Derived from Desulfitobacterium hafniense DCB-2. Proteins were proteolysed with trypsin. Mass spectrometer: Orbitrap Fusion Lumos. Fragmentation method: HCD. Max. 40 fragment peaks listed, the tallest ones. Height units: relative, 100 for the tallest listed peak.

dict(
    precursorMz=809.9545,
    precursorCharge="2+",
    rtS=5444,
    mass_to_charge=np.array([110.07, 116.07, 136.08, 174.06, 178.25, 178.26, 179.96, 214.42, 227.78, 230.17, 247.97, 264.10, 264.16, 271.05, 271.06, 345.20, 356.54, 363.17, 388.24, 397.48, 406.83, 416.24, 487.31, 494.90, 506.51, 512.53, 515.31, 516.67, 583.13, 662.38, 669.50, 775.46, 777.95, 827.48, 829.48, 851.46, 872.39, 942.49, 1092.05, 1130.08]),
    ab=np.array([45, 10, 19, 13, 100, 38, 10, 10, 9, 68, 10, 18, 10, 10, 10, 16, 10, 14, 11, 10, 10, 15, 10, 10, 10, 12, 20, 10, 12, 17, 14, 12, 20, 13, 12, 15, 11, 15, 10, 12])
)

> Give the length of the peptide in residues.
10 amino acid residues.

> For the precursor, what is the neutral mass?
1617.894 Da, from (m/z − 1.00728) × 2.

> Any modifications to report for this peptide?
Yes, the peptide bears a TMT 6/10/11-plex tag on the N-terminus, oxidation on M9 and a TMT 6/10/11-plex tag on K10.

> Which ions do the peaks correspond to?
345.20 -> b1, 416.24 -> b2, 515.31 -> b3, 662.38 -> b4, 775.46 -> b5, 388.24 -> a2, 487.31 -> a3, 777.95 -> precursor-CH4SO++, 136.08 -> Y immonium, 230.17 -> cleaved tag

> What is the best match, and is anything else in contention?
[+229.1629]-DAVFIYTGM[+15.9949]K[+229.1629]
Certainty: very strong

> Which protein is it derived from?
Transcriptional regulator, MerR family (Dhaf_1083, B8FZR9), residues 244 to 253.

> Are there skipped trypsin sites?
None were missed.

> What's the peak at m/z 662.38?
At m/z 662.38: b4, corresponding to the first 4 residues (DAVF), charge 1+.

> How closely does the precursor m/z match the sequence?
The computed m/z is 809.9494; the error is therefore +6.3 ppm.